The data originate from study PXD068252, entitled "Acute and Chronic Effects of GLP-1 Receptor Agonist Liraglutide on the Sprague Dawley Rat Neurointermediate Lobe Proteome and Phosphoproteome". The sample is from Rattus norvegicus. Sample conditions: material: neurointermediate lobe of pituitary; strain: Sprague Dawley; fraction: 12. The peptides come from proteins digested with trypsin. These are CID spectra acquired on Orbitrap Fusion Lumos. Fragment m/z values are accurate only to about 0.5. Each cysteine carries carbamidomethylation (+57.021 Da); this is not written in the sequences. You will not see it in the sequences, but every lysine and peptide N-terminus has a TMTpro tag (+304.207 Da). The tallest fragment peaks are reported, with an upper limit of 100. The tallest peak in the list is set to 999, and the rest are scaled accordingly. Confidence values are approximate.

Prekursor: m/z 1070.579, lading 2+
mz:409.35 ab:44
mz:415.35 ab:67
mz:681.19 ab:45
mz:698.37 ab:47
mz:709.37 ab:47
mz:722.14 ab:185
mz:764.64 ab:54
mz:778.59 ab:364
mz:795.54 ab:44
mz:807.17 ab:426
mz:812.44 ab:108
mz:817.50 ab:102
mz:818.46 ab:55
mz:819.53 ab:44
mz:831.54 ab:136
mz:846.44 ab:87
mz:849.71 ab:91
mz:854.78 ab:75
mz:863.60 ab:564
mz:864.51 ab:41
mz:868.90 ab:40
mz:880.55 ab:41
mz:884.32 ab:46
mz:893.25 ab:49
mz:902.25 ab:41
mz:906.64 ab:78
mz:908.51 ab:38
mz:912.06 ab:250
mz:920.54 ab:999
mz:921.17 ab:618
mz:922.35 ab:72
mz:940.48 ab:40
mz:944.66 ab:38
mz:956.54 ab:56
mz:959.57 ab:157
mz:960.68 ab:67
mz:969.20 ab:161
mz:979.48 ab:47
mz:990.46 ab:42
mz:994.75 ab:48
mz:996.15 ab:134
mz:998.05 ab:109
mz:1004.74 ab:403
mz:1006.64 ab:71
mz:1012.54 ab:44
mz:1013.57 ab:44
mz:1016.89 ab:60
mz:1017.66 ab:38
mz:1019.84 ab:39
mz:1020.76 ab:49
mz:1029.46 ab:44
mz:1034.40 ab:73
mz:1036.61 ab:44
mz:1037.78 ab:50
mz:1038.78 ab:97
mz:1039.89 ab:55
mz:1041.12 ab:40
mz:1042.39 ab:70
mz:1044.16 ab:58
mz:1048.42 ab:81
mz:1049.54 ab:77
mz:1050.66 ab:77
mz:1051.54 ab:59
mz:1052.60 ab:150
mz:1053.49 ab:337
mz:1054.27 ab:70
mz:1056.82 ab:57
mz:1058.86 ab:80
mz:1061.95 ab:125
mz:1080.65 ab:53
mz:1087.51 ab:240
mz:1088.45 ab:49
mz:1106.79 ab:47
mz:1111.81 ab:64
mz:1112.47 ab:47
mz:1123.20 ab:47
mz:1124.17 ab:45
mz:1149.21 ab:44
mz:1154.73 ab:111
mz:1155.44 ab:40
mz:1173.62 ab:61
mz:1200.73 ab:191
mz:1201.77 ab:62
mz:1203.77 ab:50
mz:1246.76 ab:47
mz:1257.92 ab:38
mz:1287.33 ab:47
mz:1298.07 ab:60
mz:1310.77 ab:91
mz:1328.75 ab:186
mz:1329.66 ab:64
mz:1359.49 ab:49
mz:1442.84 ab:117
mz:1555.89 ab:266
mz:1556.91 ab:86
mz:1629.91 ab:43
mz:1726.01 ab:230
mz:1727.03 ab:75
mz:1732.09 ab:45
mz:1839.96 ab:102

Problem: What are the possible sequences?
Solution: {"FQEHLQLQNLGINPAN": "99%"}

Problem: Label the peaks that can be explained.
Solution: y4 at 415.35; y7 at 698.37; y8 at 812.44; y9 at 940.48; y10 at 1053.49; b3 at 709.37; b4 at 846.44; b5 at 959.57; b6 at 1087.51; b7 at 1200.73; b8 at 1328.75; b9 at 1442.84; b9^2 at 722.14; b10 at 1555.89; b10^2 at 778.59; b11^2 at 807.17; b12 at 1726.01; b12^2 at 863.60; b13 at 1839.96; b13^2 at 920.54; b14^2 at 969.20; b15^2 at 1004.74; y10-NH3 at 1036.61; b8-H2O at 1310.77; b5 M+1 at 960.68; b6 M+1 at 1088.45; b7 M+1 at 1201.77; b8 M+1 at 1329.66; b10 M+1 at 1556.91; b12 M+1 at 1727.03